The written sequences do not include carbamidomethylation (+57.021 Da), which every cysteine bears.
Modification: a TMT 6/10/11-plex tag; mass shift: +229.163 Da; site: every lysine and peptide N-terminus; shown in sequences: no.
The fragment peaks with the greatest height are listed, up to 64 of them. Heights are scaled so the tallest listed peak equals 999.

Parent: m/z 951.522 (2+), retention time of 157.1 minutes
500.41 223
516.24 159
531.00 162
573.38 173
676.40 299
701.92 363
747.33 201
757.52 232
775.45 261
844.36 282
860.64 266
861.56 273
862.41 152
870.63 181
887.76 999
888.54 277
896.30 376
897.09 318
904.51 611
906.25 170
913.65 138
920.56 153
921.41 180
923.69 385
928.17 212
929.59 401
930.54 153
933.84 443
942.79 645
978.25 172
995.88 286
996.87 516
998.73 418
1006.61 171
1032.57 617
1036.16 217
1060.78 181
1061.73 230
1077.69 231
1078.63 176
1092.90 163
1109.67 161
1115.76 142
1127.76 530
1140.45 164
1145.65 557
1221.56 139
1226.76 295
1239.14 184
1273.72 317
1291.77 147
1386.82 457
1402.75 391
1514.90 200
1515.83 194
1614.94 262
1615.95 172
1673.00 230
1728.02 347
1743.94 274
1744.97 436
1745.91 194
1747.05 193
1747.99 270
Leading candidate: GTQCVEQIQELVLR
Confidence: 99%
Modifications: only the fixed ones
Backbone bonds with an ion: 12 of 13
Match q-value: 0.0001
From protein: BRCA2 and CDKN1A-interacting protein (BCCIP, Q9P287)
Protein positions: 138-151
Explained peaks: 500.41 y4; 757.52 y6 +QE; 870.63 y7 +I; 998.73 y8 +Q; 1127.76 y9 +E; 1226.76 y10 +V; 1386.82 y11 +C; 1514.90 y12 +Q; 1615.95 y13 +T; 516.24 b3 +GTQ; 676.40 b4 +C; 775.45 b5 +V; 904.51 b6 +E; 1032.57 b7 +Q; 1145.65 b8 +I; 1273.72 b9 +Q; 1402.75 b10 +E; 1614.94 b12 +LV; 1728.02 b13 +L; 1109.67 y9-H2O; 942.79 precursor-H2O++

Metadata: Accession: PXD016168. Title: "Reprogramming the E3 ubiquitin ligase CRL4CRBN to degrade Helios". The sample under study is from Homo sapiens. The sample: run type: fraction series; strain: Jurkat; material: cells; health: T-cell acute lymphoblastic leukemia cell line; time: 4 hours; tmt channels: vehicle (DMSO) x3, ALV1 1 µM, ALV2 1 µM; fraction: 12. The proteins had been digested by trypsin. Measured on Orbitrap Fusion Lumos (CID). Fragment masses are of low resolution, good to about 0.5 m/z.